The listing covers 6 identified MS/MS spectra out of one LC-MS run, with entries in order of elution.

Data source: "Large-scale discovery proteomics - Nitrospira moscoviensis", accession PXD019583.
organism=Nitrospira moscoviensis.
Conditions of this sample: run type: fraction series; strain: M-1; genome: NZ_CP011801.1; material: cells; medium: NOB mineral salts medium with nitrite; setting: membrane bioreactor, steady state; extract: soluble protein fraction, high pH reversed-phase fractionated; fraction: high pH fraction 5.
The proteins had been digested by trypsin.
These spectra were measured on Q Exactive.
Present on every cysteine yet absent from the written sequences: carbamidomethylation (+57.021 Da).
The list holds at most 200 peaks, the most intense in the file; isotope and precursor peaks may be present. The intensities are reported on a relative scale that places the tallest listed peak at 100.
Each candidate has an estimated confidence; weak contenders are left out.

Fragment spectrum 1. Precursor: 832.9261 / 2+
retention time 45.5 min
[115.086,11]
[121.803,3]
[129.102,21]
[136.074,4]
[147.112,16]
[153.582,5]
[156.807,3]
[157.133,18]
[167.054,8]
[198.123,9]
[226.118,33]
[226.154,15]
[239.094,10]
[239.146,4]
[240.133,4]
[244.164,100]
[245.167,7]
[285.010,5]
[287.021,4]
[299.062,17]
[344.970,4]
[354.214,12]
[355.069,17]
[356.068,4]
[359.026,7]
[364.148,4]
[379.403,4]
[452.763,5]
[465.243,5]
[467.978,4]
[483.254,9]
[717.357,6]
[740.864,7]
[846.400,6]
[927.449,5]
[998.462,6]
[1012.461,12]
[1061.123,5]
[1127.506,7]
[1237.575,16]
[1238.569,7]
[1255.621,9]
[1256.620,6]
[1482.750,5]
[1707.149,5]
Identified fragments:
147.112  y1 +K
244.164  y2 +P
927.449  y7
998.462  y8 +A
1127.506  y9 +E
1255.621  y10 +K
740.864  y12(2+) +PQ
129.102  y1-H2O
226.154  y2-H2O
157.133  a2
354.214  int PQK
364.148  int EAY
483.254  int PQKE
717.357  int PQKEAY
136.074  immonium Y
245.167  y2 isotope
1256.620  y10 isotope
Peptide call: AIPQKEAYELYDPK
Posterior probability: 90%
Alternative assignments: none

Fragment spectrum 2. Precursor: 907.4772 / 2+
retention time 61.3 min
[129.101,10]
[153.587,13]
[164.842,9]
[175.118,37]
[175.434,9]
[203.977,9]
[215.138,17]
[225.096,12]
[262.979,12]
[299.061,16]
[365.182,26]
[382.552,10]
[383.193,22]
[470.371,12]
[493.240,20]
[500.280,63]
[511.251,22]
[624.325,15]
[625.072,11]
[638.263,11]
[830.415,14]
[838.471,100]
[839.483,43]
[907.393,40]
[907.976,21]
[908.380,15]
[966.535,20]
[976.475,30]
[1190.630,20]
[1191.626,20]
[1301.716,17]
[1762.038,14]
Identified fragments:
175.118  y1 +R
500.280  y4 +PLD
838.471  y8
966.535  y9 +Q
1190.630  y11 +SH
383.193  b4
511.251  b5 +Q
624.325  b6 +L
976.475  b9 +SHQ
365.182  b4-H2O
493.240  b5-H2O
830.415  b8-H2O
215.138  int IT
225.096  int SH
1191.626  y11 isotope
Peptide call: (-17.03)-QGITQLSHQPAAVPLDR
Posterior probability: 90%
Alternative assignments: none

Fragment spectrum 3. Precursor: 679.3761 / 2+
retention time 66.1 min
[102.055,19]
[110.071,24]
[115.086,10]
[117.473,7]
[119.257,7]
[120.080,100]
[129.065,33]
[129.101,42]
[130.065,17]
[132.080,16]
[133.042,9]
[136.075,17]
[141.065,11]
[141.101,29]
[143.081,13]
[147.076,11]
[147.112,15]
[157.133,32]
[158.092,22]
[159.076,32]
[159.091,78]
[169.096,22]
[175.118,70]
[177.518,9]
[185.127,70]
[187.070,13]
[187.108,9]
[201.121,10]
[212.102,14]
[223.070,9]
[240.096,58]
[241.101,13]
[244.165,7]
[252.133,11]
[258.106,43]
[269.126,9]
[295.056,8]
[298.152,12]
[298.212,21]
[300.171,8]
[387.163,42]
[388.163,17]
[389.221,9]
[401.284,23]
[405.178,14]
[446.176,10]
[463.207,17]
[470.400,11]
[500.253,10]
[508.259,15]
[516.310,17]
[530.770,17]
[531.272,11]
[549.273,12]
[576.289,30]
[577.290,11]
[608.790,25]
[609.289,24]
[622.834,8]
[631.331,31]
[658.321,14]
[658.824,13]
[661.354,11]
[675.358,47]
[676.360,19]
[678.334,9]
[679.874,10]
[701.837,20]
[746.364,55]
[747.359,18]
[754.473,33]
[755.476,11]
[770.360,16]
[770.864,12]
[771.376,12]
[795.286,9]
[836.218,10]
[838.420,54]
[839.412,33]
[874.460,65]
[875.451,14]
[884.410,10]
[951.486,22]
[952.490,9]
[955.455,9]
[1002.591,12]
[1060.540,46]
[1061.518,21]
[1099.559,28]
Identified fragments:
175.118  y1 +R
401.284  y3 +IL
516.310  y4 +D
631.331  y5 +D
746.364  y6 +D
874.460  y7 +K
1060.540  y8 +W
530.770  y8(2+)
622.834  y10(2+) +AL
185.127  b2 +LA
298.212  b3 +L
158.092  y1-NH3
157.133  a2
159.091  immonium W
531.272  y8(2+) isotope
Peptide call: LALWKDDDILR
Posterior probability: 99%
Alternative assignments: none
Likely interfering peptide: EQFLYVICQR (2+), giving b2 258.106, b3 405.178, y3 463.207, y4 576.289, y5 675.358, y6 838.420

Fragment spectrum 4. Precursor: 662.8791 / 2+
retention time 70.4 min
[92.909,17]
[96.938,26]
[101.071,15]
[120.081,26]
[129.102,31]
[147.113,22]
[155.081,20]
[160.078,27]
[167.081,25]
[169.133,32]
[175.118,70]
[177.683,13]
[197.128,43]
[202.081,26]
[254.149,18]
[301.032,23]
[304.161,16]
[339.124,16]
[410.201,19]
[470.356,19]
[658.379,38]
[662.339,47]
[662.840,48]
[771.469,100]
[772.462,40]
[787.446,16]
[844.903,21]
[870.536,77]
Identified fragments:
175.118  y1 +R
658.379  y5
771.469  y6 +L
870.536  y7 +V
202.081  b2 +SN
339.124  b4-NH3
155.081  int GP
169.133  int PV-CO
197.128  int PV
254.149  int GPV
101.071  immonium Q
Peptide call: SNGPVVLQELIR
Posterior probability: 90%
Alternative assignments: none

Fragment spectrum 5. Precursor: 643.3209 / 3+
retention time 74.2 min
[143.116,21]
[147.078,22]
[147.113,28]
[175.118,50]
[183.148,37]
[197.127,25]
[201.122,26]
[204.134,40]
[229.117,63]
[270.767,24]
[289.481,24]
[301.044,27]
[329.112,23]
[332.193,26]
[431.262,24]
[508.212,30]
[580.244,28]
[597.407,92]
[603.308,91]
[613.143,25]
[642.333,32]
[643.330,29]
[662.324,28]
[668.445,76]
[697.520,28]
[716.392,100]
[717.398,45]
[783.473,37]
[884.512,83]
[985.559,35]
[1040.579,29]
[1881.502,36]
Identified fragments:
147.113  y1 +K
204.134  y2 +G
332.193  y3 +Q
431.262  y4 +V
603.308  y6 +GD
716.392  y7 +I
508.212  b5-H2O
717.398  y7 isotope
Peptide call: EGPNQAQIM(+15.99)NIIGDVQGK
Posterior probability: 90%
Alternative assignments: none

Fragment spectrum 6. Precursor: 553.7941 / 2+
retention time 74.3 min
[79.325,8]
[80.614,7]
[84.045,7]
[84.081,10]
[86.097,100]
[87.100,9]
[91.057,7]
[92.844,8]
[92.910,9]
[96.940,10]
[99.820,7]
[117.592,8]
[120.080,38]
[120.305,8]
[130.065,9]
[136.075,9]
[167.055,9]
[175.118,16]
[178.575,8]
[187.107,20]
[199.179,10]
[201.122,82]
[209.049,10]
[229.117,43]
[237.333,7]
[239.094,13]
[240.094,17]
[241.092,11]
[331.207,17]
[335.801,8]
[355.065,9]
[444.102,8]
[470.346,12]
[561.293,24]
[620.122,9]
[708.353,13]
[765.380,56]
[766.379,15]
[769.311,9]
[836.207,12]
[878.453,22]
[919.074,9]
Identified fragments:
175.118  y1 +R
331.207  y3 +VG
561.293  y5 +TE
708.353  y6 +F
765.380  y7 +G
229.117  b2 +DL
201.122  a2
84.045  immonium E-H2O
86.097  immonium L/I
120.080  immonium F
87.100  immonium L/I isotope
766.379  y7 isotope
Peptide call: DLLGFTEVGR
Posterior probability: 99%
Alternative assignments: none